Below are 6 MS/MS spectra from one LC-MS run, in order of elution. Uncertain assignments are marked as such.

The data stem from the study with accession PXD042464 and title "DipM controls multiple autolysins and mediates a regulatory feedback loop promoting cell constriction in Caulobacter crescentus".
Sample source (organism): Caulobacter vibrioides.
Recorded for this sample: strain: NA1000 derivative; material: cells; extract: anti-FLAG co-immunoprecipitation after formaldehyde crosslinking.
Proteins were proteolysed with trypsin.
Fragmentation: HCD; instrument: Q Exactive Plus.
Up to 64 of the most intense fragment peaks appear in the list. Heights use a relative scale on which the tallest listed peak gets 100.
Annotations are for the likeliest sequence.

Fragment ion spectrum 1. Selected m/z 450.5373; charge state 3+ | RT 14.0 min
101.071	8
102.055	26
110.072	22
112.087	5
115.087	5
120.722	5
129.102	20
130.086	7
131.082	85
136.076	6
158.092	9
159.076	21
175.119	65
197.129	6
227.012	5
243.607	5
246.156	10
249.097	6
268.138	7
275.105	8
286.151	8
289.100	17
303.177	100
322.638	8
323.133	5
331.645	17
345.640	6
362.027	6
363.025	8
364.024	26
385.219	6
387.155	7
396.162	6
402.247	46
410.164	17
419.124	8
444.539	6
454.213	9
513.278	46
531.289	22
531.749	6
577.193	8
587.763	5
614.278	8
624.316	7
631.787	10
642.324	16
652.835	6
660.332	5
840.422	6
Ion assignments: y1 +R (175.12) | y2 +A (246.16) | y3 +G (303.18) | y4 +V (402.25) | y5 +E (531.29) | y6 +E (660.33) | y11 2+ (631.79) | b2 +SA (159.08) | b5 +E[Cation:Al]HQ (577.19) | b5 2+ (289.10) | b6 2+ +I (345.64) | b7 2+ +E (410.16) | y1-NH3 (158.09) | y3-NH3 (286.15) | y4-NH3 (385.22) | y5-H2O (513.28) | y6-H2O (642.32) | a2 (131.08) | p-H2O 3+ (444.54) | internal E[Cation:Al]HQ (419.12) | imm. Q (101.07) | imm. E (102.06) | imm. H (110.07) | imm. R-NH3 (112.09)
Sequence: SAEHQIEEVGAR with an aluminium ion in place of three protons (+23.958 Da) (unlocalised) (very likely)

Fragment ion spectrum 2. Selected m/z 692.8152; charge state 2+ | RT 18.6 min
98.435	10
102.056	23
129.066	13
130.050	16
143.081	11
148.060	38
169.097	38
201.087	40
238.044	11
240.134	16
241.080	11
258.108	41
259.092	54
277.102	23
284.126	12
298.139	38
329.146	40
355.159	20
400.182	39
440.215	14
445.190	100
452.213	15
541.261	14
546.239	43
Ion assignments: y1 +E (148.06) | y2 +E (277.10) | y4 +PA (445.19) | y5 +T (546.24) | b2 +AG (129.07) | b3 +E (258.11) | b4 +A (329.15) | b5 +A (400.18) | y1-H2O (130.05) | y2-H2O (259.09) | internal AA (143.08) | internal AP (169.10) | internal EA (201.09) | internal AAP (240.13) | internal PAE (298.14) | internal PAAAE (440.22) | internal PAAAET (541.26) | imm. E (102.06)
Sequence: AGEAAPAAAETPAEE (near certain)
Mods: none; Theoretical neutral mass: 1383.6154 Da; Cleavages seen: 8 of 14

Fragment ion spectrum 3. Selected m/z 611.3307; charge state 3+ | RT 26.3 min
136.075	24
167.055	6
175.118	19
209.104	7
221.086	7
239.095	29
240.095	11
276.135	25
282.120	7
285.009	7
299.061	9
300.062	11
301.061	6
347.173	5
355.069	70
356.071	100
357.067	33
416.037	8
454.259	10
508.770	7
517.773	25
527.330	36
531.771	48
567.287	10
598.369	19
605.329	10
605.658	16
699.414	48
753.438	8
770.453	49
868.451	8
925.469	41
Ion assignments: y1 +R (175.12) | y5 (527.33) | y6 +A (598.37) | y7 +T (699.41) | y8 +A (770.45) | y9 2+ +H (454.26) | b8 (868.45) | b9 +G (925.47) | b10 2+ +H (531.77) | b11 2+ +A (567.29) | p-H2O 3+ (605.33) | p-NH3 3+ (605.66) | internal HA (209.10)
Sequence: RVEIPSAN[Deamidated]GHATAPALAR (very likely)
Mods: deamidation on N8; Theoretical neutral mass: 1830.9700 Da; Cleavages seen: 7 of 17

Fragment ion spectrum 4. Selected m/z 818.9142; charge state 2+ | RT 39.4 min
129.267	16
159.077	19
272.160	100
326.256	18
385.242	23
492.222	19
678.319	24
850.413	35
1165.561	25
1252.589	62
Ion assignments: y4 (492.22) | y6 +SV (678.32) | y8 +TA (850.41) | y11 +SDI (1165.56) | y12 +S (1252.59) | b2 +SA (159.08) | b3 +L (272.16) | b4 +L (385.24)
Sequence: SALLSSDITASVNC[Carbamidomethyl]AK (very likely)
Mods: carbamidomethylation on C14; Theoretical neutral mass: 1635.8138 Da; Cleavages seen: 7 of 15

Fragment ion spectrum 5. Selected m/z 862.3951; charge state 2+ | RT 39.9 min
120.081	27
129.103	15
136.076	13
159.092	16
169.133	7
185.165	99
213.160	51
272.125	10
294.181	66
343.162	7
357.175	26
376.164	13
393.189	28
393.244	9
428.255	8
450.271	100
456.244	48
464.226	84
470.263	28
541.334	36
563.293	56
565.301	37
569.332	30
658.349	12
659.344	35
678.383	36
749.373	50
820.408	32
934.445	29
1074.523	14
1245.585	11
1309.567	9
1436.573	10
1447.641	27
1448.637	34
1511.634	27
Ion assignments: y2 +W[Dioxidation]R (393.19) | y3 +A (464.23) | y4 +V (563.29) | y5 +W (749.37) | y6 +A (820.41) | y7 +N (934.45) | y11 (1309.57) | y13 +SD (1511.63) | b2 +IV (213.16) | y2-NH3 (376.16) | y13-CH4SO (1447.64) | a2 (185.17) | imm. W (159.09) | y13-CH4SO 13C (1448.64)
Sequence: IVSDGNGM[Oxidation]NAWVAW[Dioxidation]R (very likely)
Mods: oxidation on M8 and dioxidation on W14; Theoretical neutral mass: 1722.7784 Da; Cleavages seen: 8 of 14

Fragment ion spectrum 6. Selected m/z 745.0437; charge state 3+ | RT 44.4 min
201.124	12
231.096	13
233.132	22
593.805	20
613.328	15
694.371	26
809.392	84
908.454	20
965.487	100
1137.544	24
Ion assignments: y5 (694.37) | y6 +N[Deamidated] (809.39) | y7 +V (908.45) | y8 +G (965.49) | b7 (613.33) | b13-H2O (1137.54) | internal SI (201.12) | internal TE (231.10)
Sequence: LGGGEKAPATEGSIGVN[Deamidated]GYLWR (toss-up)